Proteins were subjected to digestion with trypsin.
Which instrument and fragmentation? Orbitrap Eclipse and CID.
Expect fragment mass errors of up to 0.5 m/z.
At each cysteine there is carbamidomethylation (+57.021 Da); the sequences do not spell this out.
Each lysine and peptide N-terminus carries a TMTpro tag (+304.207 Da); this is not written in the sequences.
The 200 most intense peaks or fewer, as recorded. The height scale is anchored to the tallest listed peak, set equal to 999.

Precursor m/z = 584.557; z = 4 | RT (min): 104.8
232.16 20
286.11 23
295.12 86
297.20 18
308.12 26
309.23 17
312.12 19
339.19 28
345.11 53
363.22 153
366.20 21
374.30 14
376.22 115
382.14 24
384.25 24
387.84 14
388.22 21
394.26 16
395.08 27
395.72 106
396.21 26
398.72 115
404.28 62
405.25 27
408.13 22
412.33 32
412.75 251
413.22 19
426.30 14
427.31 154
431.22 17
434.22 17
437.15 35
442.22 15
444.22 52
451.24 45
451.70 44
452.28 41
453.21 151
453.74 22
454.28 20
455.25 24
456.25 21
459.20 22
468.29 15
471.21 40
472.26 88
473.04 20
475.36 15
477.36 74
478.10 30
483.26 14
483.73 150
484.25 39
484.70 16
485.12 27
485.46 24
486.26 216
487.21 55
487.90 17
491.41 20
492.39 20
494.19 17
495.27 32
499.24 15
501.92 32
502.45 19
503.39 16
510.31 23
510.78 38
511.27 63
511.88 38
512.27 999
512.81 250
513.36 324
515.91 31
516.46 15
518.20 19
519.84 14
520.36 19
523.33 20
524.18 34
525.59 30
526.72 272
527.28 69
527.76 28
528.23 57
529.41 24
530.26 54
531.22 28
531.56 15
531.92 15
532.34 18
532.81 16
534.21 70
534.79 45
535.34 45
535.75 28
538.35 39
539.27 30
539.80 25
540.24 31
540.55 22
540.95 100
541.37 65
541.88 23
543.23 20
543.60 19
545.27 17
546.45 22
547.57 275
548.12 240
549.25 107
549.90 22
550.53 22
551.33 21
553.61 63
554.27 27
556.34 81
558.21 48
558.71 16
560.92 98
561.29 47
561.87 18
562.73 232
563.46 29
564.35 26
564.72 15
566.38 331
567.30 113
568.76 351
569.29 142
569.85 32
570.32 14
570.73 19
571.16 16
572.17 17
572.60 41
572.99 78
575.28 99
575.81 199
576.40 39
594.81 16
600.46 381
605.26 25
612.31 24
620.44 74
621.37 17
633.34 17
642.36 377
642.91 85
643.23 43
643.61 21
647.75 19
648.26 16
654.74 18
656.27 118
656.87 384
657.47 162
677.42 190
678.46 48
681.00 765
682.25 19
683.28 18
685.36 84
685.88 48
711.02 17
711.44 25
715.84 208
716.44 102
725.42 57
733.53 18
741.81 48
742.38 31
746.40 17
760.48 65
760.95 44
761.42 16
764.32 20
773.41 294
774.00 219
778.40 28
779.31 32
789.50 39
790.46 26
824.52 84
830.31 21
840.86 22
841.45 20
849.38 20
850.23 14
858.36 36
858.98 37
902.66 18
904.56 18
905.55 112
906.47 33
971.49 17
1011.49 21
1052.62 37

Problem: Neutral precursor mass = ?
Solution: 2334.199 Da. Working: subtract the proton mass 1.00728 from the m/z, then multiply by 4.

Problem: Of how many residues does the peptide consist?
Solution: The peptide has 18 residues.

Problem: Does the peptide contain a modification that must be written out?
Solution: No modification to report.

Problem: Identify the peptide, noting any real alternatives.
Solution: APFGLDFFLGLPEEHEGR (0.99)

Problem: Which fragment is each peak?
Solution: 376.22 b1 | 427.31 y7++ | 483.73 y8++ | 512.27 y9++ | 568.76 y10++ | 600.46 b8++ | 620.44 b3 | 621.37 b3 isotope | 642.36 y11++ | 656.87 b9++ | 677.42 b4 | 678.46 b4 isotope | 685.36 b10++ | 715.84 y12++ | 773.41 y13++ | 905.55 b6 | 906.47 b6 isotope

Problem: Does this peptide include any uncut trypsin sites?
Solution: None.

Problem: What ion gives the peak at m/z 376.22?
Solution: The annotation at m/z 376.22 is b1, which stands for the first residue (A), charge 1+.

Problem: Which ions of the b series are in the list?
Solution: b1, b3, b4, b6, b8, b9 and b10.

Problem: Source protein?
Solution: Putative esterase (KY5_2483, A0A291Q6Z8), residues 185 to 202.